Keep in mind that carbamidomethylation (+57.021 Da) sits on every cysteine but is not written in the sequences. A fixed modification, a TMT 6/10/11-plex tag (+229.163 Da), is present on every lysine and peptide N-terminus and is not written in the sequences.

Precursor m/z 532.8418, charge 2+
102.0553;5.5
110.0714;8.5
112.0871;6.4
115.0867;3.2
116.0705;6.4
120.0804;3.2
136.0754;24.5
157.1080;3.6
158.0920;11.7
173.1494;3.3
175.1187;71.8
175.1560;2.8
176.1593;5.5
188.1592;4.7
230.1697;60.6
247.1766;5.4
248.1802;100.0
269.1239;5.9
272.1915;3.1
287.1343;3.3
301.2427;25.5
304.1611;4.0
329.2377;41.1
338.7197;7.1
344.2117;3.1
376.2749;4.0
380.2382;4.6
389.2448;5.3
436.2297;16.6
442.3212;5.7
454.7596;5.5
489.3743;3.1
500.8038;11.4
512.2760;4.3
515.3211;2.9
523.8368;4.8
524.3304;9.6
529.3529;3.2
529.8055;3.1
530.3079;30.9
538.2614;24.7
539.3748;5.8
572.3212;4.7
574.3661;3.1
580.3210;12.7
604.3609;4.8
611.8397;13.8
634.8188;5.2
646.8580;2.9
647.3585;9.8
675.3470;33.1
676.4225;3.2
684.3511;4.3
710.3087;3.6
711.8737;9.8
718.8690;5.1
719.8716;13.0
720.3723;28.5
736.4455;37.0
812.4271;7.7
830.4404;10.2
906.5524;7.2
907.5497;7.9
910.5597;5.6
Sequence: VPLHTLR (good)
Mods: only the fixed ones; Molecular formula: C46[13C]4H86N13[15N]O11; Mass error: -1.4 ppm; Intensity explained: 38%; Measured neutral mass: 1063.669 Da; Order not fixed by the main ion series: P2-L3, T5-L6
Peak assignments:
175.12,y1
389.24,y3
736.45,y6
329.24,b1
539.37,b3
338.72,b4^2
157.11,y1-H2O
158.09,y1-NH3
380.24,b5-H2O^2
301.24,a1
523.84,parent-H2O^2
524.33,parent-NH3^2
110.07,imm(H)
112.09,imm(R-NH3)
230.17,cleaved tag

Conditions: Organism: Oceanidesulfovibrio marinus. Sample conditions: run type: fraction series; strain: CS1; material: cells. Proteins were digested with trypsin. Mass spectrometer: Q Exactive Plus. Fragmentation method: HCD.